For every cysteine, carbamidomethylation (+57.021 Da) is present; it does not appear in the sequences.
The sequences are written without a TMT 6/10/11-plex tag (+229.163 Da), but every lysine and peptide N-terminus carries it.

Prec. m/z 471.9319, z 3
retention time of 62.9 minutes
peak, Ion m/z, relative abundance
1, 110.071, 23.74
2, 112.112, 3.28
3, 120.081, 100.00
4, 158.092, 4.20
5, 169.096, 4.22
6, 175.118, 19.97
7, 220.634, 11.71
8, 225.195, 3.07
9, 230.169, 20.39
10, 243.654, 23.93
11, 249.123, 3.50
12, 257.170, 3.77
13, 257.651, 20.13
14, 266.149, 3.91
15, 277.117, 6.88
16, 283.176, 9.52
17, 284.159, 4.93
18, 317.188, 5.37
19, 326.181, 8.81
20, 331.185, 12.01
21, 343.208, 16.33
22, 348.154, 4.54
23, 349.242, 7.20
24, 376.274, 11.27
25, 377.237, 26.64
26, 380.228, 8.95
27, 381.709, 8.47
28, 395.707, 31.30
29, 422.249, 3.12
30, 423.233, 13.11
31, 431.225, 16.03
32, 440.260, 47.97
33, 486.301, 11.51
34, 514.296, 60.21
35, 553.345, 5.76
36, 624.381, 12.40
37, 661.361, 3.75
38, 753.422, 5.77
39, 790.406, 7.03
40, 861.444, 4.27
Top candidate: FHFEALPPAR
Estimated probability: 0.99
Theoretical neutral mass: 1412.7768 Da | Explained intensity: 86% | Bonds covered: 8 of 9 | Protein match: RAS protein activator like-3 (Rasal3, Q8C2K5) | Protein positions: 381-390 | Species: Mus musculus | Order taken from the database: P8-A9
Peak labels: 110.071 immonium H, 120.081 immonium F, 158.092 y1-NH3, 169.096 internal-PA, 175.118 y1, 220.634 y4^2, 230.169 cleaved tag, 249.123 internal-FE-CO, 257.651 b2^2, 266.149 internal-PPA, 277.117 internal-FE, 326.181 y3-NH3, 331.185 b3^2, 343.208 y3, 348.154 internal-FEA, 349.242 a1, 377.237 b1, 395.707 b4^2, 422.249 y4-H2O, 423.233 y4-NH3, 431.225 b5^2, 440.260 y4, 486.301 a2, 514.296 b2, 553.345 y5, 624.381 y6, 661.361 b3, 753.422 y7, 790.406 b4, 861.444 b5

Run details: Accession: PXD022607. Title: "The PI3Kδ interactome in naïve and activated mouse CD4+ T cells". The sample analysed here came from Mus musculus. Conditions of this sample: material: CD4+ T cell blasts; extract: streptavidin affinity purification; mixed: p110δ-AviTag vs control pull-down, unstimulated vs TCR-stimulated. For digestion, trypsin was used. Instrument: Q Exactive Plus, HCD.